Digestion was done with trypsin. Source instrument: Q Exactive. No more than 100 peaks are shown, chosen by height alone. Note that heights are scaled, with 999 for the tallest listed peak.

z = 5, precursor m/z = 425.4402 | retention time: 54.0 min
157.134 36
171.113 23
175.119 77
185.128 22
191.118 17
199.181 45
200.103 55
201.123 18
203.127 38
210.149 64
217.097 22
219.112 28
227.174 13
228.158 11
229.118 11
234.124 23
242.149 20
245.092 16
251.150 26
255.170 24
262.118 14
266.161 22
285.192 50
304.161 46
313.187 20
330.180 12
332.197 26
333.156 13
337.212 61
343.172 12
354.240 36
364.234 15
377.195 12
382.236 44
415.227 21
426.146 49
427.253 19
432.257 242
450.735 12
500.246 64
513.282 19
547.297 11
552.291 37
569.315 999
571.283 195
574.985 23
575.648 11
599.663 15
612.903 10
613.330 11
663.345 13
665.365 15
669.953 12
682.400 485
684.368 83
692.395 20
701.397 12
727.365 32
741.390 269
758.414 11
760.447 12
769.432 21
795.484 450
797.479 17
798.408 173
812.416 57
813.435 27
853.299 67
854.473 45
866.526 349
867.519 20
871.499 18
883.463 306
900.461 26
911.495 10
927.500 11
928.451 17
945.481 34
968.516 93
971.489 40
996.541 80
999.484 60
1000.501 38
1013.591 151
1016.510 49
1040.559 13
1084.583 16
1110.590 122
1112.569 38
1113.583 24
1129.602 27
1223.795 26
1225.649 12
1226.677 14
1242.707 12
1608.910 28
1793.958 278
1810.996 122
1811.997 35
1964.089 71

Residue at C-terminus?
Arginine, written R.

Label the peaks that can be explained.
y1 175.119
y2 304.161
y3 432.257
y4 569.315
y5 682.400
y6 795.484
y7 866.526
y8 1013.591
y15 1810.996
b3 200.103
b4 313.187
b9 883.463
b10 996.541
b11 1110.590
y3-NH3 415.227
y4-NH3 552.291
y15-NH3 1793.958
a4 285.192
int LA-CO 157.134
int GL 171.113
int LA 185.128
int FA-CO 191.118
int LI-CO 199.181
int LD-CO 201.123
int FA 219.112
int LI 227.174
int LD 229.118
int NF-CO 234.124
int AGL 242.149
int IH 251.150
int NF 262.118
int HK 266.161
int FAL 332.197
int NFA 333.156
int ADR 343.172
int LIH 364.234
int DRLD 500.246
y15 isotope 1811.997

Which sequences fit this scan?
AAGLADRLDLNFALIHKER (confidence 0.99)

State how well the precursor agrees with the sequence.
A theoretical m/z of 425.4402 puts the error at 0.0 ppm.

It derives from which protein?
ribose-phosphate diphosphokinase (PRS1, Q5ALK3), residues 180 to 198.

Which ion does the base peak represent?
It is y4 at m/z 569.315: the last 4 residues (HKER), charge 1+.